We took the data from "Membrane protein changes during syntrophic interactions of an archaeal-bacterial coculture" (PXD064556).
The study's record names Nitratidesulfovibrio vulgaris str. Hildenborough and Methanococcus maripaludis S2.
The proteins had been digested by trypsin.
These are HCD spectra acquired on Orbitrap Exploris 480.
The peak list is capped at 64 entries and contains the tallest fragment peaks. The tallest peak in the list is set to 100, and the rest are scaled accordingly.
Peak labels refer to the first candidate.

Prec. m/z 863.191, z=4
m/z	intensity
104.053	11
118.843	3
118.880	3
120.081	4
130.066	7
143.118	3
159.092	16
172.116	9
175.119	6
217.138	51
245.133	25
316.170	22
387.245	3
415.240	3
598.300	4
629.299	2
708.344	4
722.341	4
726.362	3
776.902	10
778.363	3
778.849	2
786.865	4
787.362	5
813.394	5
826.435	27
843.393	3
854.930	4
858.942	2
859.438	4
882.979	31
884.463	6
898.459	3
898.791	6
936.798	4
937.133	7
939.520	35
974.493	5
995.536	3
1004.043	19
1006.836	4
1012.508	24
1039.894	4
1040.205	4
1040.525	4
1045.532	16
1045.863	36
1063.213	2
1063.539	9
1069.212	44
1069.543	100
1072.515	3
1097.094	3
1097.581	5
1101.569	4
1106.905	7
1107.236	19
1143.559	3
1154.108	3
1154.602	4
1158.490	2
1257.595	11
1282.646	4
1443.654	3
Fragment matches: 175.12 -> y1; 598.30 -> y4; 726.36 -> y5; 813.39 -> y6; 1072.52 -> y9; 1282.65 -> y11; 776.90 -> y13²⁺; 826.44 -> y14²⁺; 882.98 -> y15²⁺; 939.52 -> y16²⁺; 1004.04 -> y17²⁺; 1154.11 -> y19²⁺; 898.46 -> y22³⁺; 936.80 -> y23³⁺; 974.49 -> y24³⁺; 1012.51 -> y25³⁺; 1045.53 -> y26³⁺; 1069.21 -> y27³⁺; 1106.91 -> y28³⁺; 245.13 -> b2; 316.17 -> b3; 415.24 -> b4; 1143.56 -> b10; 1257.60 -> b11; 629.30 -> b11²⁺; 722.34 -> b12²⁺; 786.87 -> b13²⁺; 708.34 -> y5-H2O; 995.54 -> y17-NH3²⁺; 217.14 -> a2; 387.25 -> a4; 858.94 -> precursor-NH3⁴⁺; 104.05 -> imm(M); 120.08 -> imm(F); 159.09 -> imm(W); 787.36 -> b13²⁺+i; 898.79 -> y22³⁺+i; 937.13 -> y23³⁺+i; 1045.86 -> y26³⁺+i; 1069.54 -> y27³⁺+i; 1107.24 -> y28³⁺+i; 1154.60 -> y19²⁺+i
Match: MLAVNLDRDDNWELLVNRPISTASQFFER, very strong
Modified residues: none
Explained intensity: 87%
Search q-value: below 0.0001